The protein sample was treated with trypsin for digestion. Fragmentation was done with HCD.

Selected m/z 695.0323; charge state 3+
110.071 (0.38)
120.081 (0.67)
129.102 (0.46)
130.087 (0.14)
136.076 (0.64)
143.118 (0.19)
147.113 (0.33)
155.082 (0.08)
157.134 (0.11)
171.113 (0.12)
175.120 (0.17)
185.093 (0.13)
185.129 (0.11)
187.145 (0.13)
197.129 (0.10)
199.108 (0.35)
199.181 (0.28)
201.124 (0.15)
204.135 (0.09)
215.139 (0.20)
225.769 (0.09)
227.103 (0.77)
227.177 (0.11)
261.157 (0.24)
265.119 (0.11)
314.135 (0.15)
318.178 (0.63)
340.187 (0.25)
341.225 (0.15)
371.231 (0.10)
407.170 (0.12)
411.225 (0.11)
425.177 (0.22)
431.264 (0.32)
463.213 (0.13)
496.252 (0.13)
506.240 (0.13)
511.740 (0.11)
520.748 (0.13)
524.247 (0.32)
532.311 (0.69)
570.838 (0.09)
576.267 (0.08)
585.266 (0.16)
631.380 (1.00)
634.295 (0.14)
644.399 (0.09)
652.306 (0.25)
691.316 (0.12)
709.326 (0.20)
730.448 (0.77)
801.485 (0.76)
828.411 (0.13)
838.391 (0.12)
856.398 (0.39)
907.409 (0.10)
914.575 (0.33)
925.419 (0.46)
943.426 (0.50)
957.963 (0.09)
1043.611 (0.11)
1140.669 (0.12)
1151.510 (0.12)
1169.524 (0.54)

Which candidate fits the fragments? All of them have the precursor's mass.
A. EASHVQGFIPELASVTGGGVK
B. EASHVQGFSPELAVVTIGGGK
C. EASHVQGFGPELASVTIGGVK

The answer is B, EASHVQGFSPELAVVTIGGGK. Matching b and y ions: 6 for A, 22 for B and 6 for C.

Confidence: 0.99
Peaks accounted for:
ion	m/z
y7	631.380
y8	730.448
int. PE	227.103
y9	801.485
y6	532.311
imm F	120.081
y4	318.178
b11	1169.524
b9	943.426
b9-H2O	925.419
y1-H2O	129.102
b8	856.398
imm H	110.071
int. PE-CO	199.108
y10	914.575
y1	147.113
y5	431.264
b5	524.247
int. PEL	340.187
b6	652.306
y3	261.157
b4	425.177
b7	709.326
int. TI	215.139
int. AV-CO	143.118
b11++	585.266
int. VT	201.124
int. SPE	314.135
y1-NH3	130.087
b6-H2O	634.295
int. TI-CO	187.145
b9-H2O++	463.213
a5	496.252
int. SP	185.093
b10++	520.748
b5-H2O	506.240
b7-H2O	691.316
b11-H2O	1151.510
b4-H2O	407.170
int. AV	171.113
b8-H2O	838.391
y12	1140.669
y11	1043.611
int. PELA	411.225
int. LA-CO	157.134
b10-H2O++	511.740
int. LA	185.129
int. AVVT	371.231
int. TI-H2O	197.129
y2	204.135
y12++	570.838
b11-H2O++	576.267